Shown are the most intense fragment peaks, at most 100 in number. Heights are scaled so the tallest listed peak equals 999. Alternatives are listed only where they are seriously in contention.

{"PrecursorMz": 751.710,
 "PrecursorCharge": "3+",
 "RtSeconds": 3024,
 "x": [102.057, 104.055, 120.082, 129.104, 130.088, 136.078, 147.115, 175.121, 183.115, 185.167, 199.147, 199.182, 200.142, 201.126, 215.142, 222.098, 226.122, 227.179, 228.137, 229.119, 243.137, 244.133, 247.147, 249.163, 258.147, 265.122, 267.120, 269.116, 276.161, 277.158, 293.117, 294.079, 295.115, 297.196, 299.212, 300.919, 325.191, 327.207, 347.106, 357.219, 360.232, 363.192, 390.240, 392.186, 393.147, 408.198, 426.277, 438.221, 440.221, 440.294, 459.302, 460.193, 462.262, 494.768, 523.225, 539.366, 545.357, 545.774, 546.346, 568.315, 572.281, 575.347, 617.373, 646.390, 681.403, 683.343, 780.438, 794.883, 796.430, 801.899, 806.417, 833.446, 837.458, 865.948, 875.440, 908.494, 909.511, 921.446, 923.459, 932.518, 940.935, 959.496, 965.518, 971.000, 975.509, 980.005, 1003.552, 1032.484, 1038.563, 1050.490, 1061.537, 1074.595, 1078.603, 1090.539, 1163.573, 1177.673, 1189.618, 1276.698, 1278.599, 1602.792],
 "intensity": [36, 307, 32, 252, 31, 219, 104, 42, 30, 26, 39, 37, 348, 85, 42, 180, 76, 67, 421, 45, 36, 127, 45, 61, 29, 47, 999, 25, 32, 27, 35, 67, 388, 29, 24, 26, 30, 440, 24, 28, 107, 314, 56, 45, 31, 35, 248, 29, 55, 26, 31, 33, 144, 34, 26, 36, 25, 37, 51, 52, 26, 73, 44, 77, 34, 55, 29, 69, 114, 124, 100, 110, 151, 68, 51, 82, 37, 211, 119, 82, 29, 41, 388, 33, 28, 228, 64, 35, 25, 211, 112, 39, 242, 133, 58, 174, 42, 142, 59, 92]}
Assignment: MYIDKPGGIDIEDC(cam)ALVSEK
Assignment confidence: firm
PTMs: carbamidomethylation on C14; Explained intensity: 53%; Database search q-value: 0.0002
Ion assignments:
Imm-E	102.057
Imm-M	104.055
y1-H2O	129.104
y1-NH3	130.088
Imm-Y	136.078
y1	147.115
internal ID-CO	201.126
internal IE-CO	215.142
internal ID	229.119
internal IE	243.137
internal DK	244.133
internal YI-CO	249.163
y2-H2O	258.147
a2	267.120
y2	276.161
internal YI	277.158
b2	295.115
internal PGGI	325.191
internal DC(cam)A	347.106
internal IDK	357.219
y3	363.192
internal YID	392.186
b3	408.198
internal PGGID	440.221
internal DC(cam)AL	460.193
y4	462.262
b4	523.225
b10++	545.774
y5	575.347
y6	646.390
y15++	801.899
y7	806.417
y16++	865.948
y8	921.446
y17++	923.459
y18-H2O++	971.000
b9	975.509
y18++	980.005
y9-H2O	1032.484
y9	1050.490
y19++	1061.537
b10	1090.539
y10	1163.573
y11	1278.599
y15	1602.792
Probably mixed in: NIVVIGAGYAGVAATK [z=2] - b2 228.137, b3 327.207, y4 390.240, b4 426.277, b5 539.366, y7 617.373, y8 780.438, y9 837.458, y10 908.494, y11 965.518, y12 1078.603, y13 1177.673

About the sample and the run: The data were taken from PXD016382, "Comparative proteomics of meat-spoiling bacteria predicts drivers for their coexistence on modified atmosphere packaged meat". Conditions of this sample: material: bacterial cells; medium: meat simulation medium; time: exponential growth phase. Proteins were digested with trypsin. Data were collected with HCD fragmentation on Q Exactive HF-X.